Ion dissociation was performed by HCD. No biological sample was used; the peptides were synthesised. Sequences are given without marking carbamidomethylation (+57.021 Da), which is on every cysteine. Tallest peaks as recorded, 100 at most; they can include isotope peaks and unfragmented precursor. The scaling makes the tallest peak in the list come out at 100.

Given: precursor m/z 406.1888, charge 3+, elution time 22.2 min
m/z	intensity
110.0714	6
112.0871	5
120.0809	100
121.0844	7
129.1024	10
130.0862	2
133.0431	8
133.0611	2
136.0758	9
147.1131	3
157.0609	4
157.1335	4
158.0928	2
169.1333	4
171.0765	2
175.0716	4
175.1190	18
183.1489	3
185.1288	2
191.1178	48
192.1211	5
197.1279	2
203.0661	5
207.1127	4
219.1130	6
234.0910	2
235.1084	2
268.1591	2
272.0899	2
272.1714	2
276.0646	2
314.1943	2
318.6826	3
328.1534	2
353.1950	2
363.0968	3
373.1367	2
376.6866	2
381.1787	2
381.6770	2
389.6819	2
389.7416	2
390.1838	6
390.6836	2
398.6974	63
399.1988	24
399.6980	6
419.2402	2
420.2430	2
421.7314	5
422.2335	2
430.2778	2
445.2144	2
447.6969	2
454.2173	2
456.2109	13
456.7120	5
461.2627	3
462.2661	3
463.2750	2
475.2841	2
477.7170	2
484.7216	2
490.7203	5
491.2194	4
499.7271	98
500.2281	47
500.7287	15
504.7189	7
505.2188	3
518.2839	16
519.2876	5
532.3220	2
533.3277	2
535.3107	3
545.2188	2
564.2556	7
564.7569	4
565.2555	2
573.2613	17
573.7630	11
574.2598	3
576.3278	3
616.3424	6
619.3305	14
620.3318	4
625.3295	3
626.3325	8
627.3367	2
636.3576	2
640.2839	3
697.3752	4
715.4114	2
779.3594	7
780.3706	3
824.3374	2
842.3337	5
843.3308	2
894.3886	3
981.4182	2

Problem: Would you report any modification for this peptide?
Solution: No.

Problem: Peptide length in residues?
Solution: 10 residues long.

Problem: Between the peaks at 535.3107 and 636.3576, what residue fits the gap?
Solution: Gap 101.0469: threonine (T), residue mass 101.0477.

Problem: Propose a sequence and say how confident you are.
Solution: AFSDCTGFRR, near certain

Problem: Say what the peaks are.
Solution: 112.0871 immonium R-NH3, 120.0809 immonium F, 121.0844 immonium F iso1, 133.0431 immonium C(cam), 158.0928 y1-NH3, 175.0716 internal SD-CO, 175.1190 y1, 191.1178 a2, 192.1211 a2 iso1, 203.0661 internal SD, 207.1127 internal FS-CO, 219.1130 b2, 235.1084 internal FS, 268.1591 y4^2, 276.0646 internal DC, 314.1943 y2-NH3, 318.6826 y5^2, 363.0968 internal SDC, 390.1838 y6-NH3^2, 390.6836 y6-NH3^2 iso1, 398.6974 y6^2, 399.1988 y6^2 iso1, 399.6980 y6^2 iso2, 447.6969 y7-NH3^2, 456.2109 y7^2, 456.7120 y7^2 iso1, 461.2627 y3-NH3, 490.7203 y8-H2O^2, 491.2194 y8-H2O^2 iso1, 499.7271 y8^2, 500.2281 y8^2 iso1, 500.7287 y8^2 iso2, 518.2839 y4-NH3, 519.2876 y4-NH3 iso1, 535.3107 y4, 564.2556 y9-H2O^2, 564.7569 y9-H2O^2 iso1, 565.2555 y9-H2O^2 iso2, 573.2613 y9^2, 573.7630 y9^2 iso1, 574.2598 y9^2 iso2, 619.3305 y5-NH3, 620.3318 y5-NH3 iso1, 636.3576 y5, 779.3594 y6-NH3, 894.3886 y7-NH3, 981.4182 y8-NH3

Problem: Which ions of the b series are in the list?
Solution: b2.

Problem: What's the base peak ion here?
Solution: The signal at m/z 120.0809 corresponds to immonium F, namely the immonium ion of phenylalanine.

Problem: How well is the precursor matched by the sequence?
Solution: The calculated m/z equals 406.1891; accordingly, the error equals -0.8 ppm.